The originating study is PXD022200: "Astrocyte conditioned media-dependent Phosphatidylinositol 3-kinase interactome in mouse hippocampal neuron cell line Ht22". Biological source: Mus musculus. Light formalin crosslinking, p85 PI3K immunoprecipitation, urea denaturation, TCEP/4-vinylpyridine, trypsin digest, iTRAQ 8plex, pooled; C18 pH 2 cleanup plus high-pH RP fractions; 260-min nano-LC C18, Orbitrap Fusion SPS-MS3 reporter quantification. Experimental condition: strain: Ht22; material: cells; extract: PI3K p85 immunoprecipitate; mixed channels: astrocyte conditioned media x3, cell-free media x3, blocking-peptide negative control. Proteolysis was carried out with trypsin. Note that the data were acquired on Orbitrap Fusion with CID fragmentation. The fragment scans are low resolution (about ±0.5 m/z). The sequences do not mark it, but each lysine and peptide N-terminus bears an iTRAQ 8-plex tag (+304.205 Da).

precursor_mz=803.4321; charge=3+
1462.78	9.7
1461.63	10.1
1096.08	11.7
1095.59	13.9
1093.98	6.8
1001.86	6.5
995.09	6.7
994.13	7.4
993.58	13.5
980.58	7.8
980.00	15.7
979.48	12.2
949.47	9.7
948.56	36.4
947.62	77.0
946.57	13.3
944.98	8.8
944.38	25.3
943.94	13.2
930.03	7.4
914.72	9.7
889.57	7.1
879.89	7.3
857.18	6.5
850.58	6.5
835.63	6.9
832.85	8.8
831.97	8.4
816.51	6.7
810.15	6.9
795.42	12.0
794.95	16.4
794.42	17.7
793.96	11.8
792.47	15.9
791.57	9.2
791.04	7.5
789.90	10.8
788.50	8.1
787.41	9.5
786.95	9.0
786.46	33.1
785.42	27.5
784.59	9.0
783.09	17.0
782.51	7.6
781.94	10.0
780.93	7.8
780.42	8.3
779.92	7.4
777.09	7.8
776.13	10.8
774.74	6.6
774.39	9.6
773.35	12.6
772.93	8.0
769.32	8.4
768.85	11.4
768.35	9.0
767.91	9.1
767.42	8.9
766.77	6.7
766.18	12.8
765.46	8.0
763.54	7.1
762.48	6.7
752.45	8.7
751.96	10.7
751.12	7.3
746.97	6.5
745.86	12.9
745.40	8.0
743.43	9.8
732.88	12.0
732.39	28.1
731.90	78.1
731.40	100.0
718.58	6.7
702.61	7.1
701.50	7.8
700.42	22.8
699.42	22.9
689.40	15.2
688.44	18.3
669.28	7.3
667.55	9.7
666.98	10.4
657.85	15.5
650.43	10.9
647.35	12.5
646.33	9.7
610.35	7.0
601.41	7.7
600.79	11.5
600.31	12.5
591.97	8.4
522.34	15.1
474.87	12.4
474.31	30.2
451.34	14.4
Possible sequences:
1) M(ox)HILEETSAEPSLQAK - fair, 80%
2) MH(ox)ILEETSAEPSLQAK - speculative, 15%
The peaks do not settle the modification site.
Source protein: Myocardin-related transcription factor A (Mrtfa, Q8K4J6) | Protein positions: 77-92 | Protein's organism: Mus musculus | Measured neutral mass: 2407.274 Da
Matched peaks, assuming the first: y1 = 451.34, y2 = 522.34, y3 = 650.43, y4 = 763.54, y5 = 850.58, y6 = 947.62, y6++ = 474.31, b9++ = 666.98, b10 = 1461.63, b10++ = 731.40, b11++ = 779.92, b13++ = 879.89, b14++ = 943.94, y4-H2O = 745.40, b15++ or y15++ = 979.48, y6 isotope = 948.56, b10 isotope = 1462.78